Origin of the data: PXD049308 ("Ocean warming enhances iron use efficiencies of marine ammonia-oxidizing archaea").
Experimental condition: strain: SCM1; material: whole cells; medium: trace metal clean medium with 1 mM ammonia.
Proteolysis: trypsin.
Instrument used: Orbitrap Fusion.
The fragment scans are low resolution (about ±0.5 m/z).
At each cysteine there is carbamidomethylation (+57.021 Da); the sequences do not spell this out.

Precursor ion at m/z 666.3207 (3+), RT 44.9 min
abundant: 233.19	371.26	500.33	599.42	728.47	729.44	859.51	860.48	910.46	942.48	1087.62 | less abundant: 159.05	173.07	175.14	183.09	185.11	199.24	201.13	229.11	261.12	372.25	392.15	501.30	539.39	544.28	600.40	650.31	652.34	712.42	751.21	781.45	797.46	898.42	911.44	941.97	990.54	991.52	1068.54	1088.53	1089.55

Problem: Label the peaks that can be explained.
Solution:
  175.14 y1 +R
  371.26 y3 +PV
  500.33 y4 +E
  599.42 y5 +V
  728.47 y6 +E
  859.51 y7 +M
  990.54 y8 +M
  1087.62 y9 +P
  544.28 y9²⁺
  261.12 b2 +FI
  539.39 b4 +DY
  652.34 b5 +L
  781.45 b6 +E
  910.46 b7 +E
  233.19 a2
  372.25 y3 13C
  501.30 y4 13C
  600.40 y5 13C
  729.44 y6 13C
  860.48 y7 13C
  911.44 b7 13C
  1088.53 y9 13C

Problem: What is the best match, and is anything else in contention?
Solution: FIDYLEEPMMEVEPVR
Estimated confidence: 0.99

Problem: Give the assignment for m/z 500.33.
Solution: It is y4 at m/z 500.33: the last 4 residues (EPVR), charge 1+.

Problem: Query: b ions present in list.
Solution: b2, b4, b5, b6 and b7.

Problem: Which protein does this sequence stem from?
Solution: Copper amine oxidase-like protein (Nmar_0471, A9A181), residues 726 to 741.

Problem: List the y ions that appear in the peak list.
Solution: y1, y3, y4, y5, y6, y7, y8 and y9.